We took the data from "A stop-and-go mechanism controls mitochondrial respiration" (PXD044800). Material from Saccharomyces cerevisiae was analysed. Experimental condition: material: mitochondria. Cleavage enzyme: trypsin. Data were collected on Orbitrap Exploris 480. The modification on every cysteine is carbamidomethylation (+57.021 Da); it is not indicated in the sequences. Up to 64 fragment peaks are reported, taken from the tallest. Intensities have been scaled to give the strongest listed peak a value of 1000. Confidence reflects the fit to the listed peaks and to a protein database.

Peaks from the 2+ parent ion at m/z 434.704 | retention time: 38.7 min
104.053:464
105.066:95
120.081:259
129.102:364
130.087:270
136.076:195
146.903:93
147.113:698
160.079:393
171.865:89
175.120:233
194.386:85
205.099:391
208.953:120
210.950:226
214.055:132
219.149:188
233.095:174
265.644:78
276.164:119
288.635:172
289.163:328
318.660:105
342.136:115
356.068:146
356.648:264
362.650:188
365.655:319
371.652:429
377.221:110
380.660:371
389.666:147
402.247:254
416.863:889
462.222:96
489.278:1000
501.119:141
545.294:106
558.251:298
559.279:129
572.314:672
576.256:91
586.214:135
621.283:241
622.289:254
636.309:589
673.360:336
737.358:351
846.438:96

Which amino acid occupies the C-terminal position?
Arginine [R].

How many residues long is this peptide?
8 amino acid residues.

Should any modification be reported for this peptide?
Yes, this peptide carries oxidation on M3.

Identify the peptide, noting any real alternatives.
MTM[+15.9949]SLGGR
Match probability: 99%

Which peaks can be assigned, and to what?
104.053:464 Imm-M
105.066:95 ?
120.081:259 ?
129.102:364 ?
130.087:270 ?
136.076:195 ?
146.903:93 ?
147.113:698 ?
160.079:393 ?
171.865:89 ?
175.120:233 y1
194.386:85 ?
205.099:391 a2
208.953:120 ?
210.950:226 ?
214.055:132 ?
219.149:188 ?
233.095:174 b2
265.644:78 ?
276.164:119 ?
288.635:172 ?
289.163:328 y3
318.660:105 y6^2+
342.136:115 ?
356.068:146 ?
356.648:264 ?
362.650:188 ?
365.655:319 ?
371.652:429 ?
377.221:110 ?
380.660:371 ?
389.666:147 ?
402.247:254 y4
416.863:889 ?
462.222:96 ?
489.278:1000 y5
501.119:141 ?
545.294:106 ?
558.251:298 ?
559.279:129 ?
572.314:672 y6-CH4SO
576.256:91 ?
586.214:135 ?
621.283:241 ?
622.289:254 ?
636.309:589 y6
673.360:336 y7-CH4SO
737.358:351 y7
846.438:96 ?

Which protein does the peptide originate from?
Mitochondrial inner membrane m-AAA protease component YTA12 (YTA12, P40341), residues 665 to 672.

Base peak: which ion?
The signal at m/z 489.278 is annotated y5: the last 5 residues (SLGGR), charge 1+.

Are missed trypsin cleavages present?
No site was missed.

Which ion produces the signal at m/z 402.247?
The peak at m/z 402.247 comes from y4, that is, the last 4 residues (LGGR), charge 1+.